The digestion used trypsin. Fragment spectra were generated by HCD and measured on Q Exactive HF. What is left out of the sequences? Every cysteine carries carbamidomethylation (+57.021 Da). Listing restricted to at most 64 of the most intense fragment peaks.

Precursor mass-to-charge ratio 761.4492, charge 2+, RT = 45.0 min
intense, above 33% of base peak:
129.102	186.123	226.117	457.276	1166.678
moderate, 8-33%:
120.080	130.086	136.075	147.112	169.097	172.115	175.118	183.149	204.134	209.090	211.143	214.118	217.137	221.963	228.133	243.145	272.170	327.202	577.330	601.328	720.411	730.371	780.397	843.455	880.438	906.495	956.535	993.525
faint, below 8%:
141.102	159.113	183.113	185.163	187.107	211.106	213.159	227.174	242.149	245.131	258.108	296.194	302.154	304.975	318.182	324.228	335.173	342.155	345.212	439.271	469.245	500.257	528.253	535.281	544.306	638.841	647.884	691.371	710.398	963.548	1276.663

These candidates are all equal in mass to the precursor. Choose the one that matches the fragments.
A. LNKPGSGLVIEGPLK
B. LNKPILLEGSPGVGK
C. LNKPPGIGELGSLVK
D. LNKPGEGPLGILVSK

Answer: B
In terms of matched b and y ions, the counts are 4 for A, 11 for B, 5 for C and 5 for D.

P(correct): 99%
Peak assignments: y1-H2O (129.102) | y1-NH3 (130.086) | y1 (147.112) | y2-H2O (186.123) | y2-NH3 (187.107) | y2 (204.134) | b2-NH3 (211.106) | int GVG (214.118) | b2 (228.133) | int PIL (324.228) | y5 (457.276) | y6 (544.306) | y7 (601.328) | y13 2+ (647.884) | y8 (730.371) | y9 (843.455) | y10 (956.535) | y12 (1166.678)